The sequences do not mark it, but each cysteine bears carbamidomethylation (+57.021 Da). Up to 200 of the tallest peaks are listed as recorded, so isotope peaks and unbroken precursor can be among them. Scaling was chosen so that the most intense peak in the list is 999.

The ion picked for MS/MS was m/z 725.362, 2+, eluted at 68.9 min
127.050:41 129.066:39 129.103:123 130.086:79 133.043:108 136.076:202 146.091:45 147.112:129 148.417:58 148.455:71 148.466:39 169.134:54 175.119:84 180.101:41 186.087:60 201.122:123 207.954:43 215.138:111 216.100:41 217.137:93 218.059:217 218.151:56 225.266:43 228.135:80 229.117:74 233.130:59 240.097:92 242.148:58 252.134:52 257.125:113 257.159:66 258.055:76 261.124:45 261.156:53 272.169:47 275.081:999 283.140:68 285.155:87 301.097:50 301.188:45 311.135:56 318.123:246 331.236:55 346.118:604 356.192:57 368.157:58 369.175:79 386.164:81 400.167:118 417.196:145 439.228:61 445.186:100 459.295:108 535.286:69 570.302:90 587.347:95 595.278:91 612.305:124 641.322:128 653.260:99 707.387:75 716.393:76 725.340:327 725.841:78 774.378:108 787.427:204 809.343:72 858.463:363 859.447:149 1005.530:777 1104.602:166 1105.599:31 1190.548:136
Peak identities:
147.112  y1
218.151  y2
331.236  y3
459.295  y4
587.347  y5
716.393  y6
787.427  y7
858.463  y8
1005.530  y9
1104.602  y10
218.059  b2
275.081  b3
346.118  b4
445.186  b5
129.103  y1-H2O
130.086  y1-NH3
201.122  y2-NH3
133.043  a1
318.123  a4
129.066  int. GA
186.087  int. GGA
228.135  int. GAV
242.148  int. QL
257.125  int. QQ
285.155  int. GGAV
368.157  int. EQQ-H2O
386.164  int. EQQ
1105.599  y10 iso1
Peptide: CGGAVFAAEQQLAK
Certainty: high
Molecular formula: C62H100N18O20S | Share of listed intensity explained: 58% | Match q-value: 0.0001 | Protein match: LIM zinc-binding domain-containing protein (g.33742, A0A1B6FUU7) | Protein positions: 324-337 | Order not shown by the fragments: C1-G2

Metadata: Conditions of this sample: organism: Cuerna striata; material: spermatostyles (pooled from several males); extract: SDS-PAGE gel slice, in-gel tryptic digest; fraction: gel slice 3. Peptides were produced with trypsin as the protease. The mass spectrometer was Orbitrap Fusion Lumos.